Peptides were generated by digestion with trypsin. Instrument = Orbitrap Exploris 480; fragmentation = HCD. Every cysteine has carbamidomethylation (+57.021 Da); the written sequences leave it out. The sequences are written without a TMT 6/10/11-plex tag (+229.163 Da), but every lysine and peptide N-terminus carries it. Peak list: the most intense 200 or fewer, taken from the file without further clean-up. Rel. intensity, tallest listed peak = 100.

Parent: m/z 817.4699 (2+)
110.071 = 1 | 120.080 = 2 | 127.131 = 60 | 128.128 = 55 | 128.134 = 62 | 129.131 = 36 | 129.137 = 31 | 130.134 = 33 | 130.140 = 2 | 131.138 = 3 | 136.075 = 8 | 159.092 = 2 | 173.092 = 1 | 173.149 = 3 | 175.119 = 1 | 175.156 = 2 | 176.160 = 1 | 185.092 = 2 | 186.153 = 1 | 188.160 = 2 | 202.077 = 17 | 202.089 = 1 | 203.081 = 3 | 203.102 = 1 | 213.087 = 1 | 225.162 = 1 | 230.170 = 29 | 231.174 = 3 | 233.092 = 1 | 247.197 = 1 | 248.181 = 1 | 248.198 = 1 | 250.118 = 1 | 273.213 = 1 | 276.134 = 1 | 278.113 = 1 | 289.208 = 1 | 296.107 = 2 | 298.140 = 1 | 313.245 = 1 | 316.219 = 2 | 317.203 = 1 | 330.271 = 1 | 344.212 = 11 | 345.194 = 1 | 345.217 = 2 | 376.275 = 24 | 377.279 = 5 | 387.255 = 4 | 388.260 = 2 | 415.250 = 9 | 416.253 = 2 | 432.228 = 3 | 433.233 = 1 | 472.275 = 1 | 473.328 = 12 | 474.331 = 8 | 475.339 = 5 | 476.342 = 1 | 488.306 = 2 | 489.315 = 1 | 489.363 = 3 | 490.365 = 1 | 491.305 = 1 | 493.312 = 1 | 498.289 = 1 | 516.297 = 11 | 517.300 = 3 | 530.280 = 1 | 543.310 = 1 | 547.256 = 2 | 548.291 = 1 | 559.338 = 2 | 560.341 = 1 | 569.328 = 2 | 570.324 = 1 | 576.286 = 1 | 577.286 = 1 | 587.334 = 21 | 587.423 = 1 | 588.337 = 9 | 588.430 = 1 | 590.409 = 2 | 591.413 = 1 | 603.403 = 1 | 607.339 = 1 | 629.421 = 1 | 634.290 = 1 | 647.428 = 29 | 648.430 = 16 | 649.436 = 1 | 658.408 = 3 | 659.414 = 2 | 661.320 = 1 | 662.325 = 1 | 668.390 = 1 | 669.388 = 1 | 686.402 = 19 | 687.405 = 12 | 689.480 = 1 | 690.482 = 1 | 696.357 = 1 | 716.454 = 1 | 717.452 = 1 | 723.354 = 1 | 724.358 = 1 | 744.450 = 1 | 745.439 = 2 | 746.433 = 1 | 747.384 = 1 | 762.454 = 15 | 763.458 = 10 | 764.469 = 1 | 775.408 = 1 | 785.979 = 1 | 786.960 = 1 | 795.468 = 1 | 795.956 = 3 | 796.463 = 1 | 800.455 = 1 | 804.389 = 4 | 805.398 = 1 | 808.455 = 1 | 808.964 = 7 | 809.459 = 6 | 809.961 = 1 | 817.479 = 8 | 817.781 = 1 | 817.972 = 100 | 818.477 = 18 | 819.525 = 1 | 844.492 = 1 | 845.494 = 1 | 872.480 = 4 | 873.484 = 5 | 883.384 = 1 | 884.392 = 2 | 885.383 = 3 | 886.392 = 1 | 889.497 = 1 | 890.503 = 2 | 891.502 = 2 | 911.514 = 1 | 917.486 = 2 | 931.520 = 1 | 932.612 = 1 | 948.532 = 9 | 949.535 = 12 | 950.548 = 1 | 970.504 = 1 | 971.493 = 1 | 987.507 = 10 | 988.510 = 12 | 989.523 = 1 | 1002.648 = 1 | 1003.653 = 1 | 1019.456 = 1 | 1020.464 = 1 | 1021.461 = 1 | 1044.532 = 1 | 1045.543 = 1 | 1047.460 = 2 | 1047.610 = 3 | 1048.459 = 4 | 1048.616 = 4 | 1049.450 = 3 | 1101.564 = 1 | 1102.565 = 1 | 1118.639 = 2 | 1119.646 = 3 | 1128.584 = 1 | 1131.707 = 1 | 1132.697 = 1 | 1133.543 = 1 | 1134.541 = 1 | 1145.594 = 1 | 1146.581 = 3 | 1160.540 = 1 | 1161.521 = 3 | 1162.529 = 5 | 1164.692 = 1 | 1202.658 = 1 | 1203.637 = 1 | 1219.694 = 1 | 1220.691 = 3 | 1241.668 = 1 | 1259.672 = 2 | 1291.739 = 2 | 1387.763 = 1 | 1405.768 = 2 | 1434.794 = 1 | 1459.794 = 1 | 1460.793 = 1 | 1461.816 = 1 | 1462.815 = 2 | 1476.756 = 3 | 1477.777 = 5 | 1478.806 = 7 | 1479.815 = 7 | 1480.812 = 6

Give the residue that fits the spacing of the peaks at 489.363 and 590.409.
gap=101.046; residue=threonine (T); residue mass=101.048

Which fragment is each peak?
127.131 -> tag reporter, 128.128 -> tag reporter, 128.134 -> tag reporter, 129.131 -> tag reporter, 129.137 -> tag reporter, 130.134 -> tag reporter, 130.140 -> tag reporter, 131.138 -> tag reporter, 159.092 -> Imm-W, 173.092 -> AT internal, 230.170 -> tag ion, 231.174 -> tag ion 13C, 316.219 -> a1+, 344.212 -> b1+, 345.217 -> b1+ 13C, 376.275 -> y1+, 377.279 -> y1+ 13C, 387.255 -> a2+, 388.260 -> a2+ 13C, 415.250 -> b2+, 416.253 -> b2+ 13C, 488.306 -> a3+, 489.363 -> y2+, 490.365 -> y2+ 13C, 498.289 -> b3-H2O+, 516.297 -> b3+, 517.300 -> b3+ 13C, 559.338 -> a4+, 560.341 -> a4+ 13C, 569.328 -> b4-H2O+, 587.334 -> b4+, 588.337 -> b4+ 13C, 590.409 -> y3+, 591.413 -> y3+ 13C, 629.421 -> y4-H2O+, 647.428 -> y4+, 648.430 -> y4+ 13C, 649.436 -> y4+ 13C2, 658.408 -> a5+, 659.414 -> a5+ 13C, 668.390 -> b5-H2O+, 686.402 -> b5+, 687.405 -> b5+ 13C, 744.450 -> y5-H2O+, 762.454 -> y5+, 763.458 -> y5+ 13C, 808.455 -> precursor-H2O++, 844.492 -> a6+, 845.494 -> a6+ 13C, 872.480 -> b6+, 873.484 -> b6+ 13C, 948.532 -> y6+, 987.507 -> b7+, 988.510 -> b7+ 13C, 989.523 -> b7+ 13C2, 1044.532 -> b8+, 1045.543 -> b8+ 13C, 1047.610 -> y7+, 1118.639 -> y8+, 1119.646 -> y8+ 13C, 1202.658 -> y9-NH3+, 1219.694 -> y9+

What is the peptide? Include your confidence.
NATAVWN[Deamidated]GTIK, firm, 99%